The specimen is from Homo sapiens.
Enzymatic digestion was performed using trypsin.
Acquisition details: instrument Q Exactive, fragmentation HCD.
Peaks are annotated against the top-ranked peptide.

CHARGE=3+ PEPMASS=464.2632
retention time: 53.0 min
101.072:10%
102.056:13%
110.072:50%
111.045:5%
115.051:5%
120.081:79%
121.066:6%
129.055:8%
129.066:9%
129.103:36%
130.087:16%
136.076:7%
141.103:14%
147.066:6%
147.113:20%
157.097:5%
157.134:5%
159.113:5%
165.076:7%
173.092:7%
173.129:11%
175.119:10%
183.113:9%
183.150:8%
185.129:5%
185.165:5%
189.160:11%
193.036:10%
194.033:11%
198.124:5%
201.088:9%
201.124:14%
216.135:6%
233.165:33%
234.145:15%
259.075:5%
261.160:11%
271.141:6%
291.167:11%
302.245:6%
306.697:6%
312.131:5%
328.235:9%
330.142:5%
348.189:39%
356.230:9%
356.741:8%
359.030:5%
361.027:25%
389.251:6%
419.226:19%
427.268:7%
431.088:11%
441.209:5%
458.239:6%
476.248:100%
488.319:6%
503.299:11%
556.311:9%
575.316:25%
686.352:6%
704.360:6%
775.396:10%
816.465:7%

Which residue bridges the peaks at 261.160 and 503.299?
The peaks are 242.139 apart, matching lysine (K) with a diglycine remnant of ubiquitin with residue mass 242.138.

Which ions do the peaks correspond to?
101.072 -> internal GA-CO, 102.056 -> imm. E, 115.051 -> internal GG, 120.081 -> imm. F, 129.066 -> internal GA, 129.103 -> y_1-H2O, 130.087 -> y_1-NH3, 147.113 -> y_1, 157.097 -> internal VG, 157.134 -> internal IA-CO, 173.092 -> internal AE-CO, 185.129 -> internal IA, 201.088 -> internal AE, 216.135 -> y_2-H2O, 233.165 -> a_2, 234.145 -> y_2, 261.160 -> b_2, 291.167 -> y_3, 328.235 -> internal LK(gg)-CO, 348.189 -> y_4, 356.230 -> internal LK(gg), 419.226 -> y_5, 427.268 -> internal K(gg)IA, 458.239 -> y_6-H2O, 476.248 -> y_6, 503.299 -> b_3, 556.311 -> internal K(gg)IAE, 575.316 -> y_7, 686.352 -> y_8-H2O, 704.360 -> y_8, 775.396 -> y_9, 816.465 -> b_6

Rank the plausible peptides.
FLK(gg)IAEVGAGGSK
Match confidence: almost certain

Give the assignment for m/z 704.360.
The peak at m/z 704.360 is y_8: the last 8 residues (EVGAGGSK), charge 1+.

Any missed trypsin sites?
None present.

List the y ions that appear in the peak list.
y1, y2, y3, y4, y5, y6, y7, y8 and y9.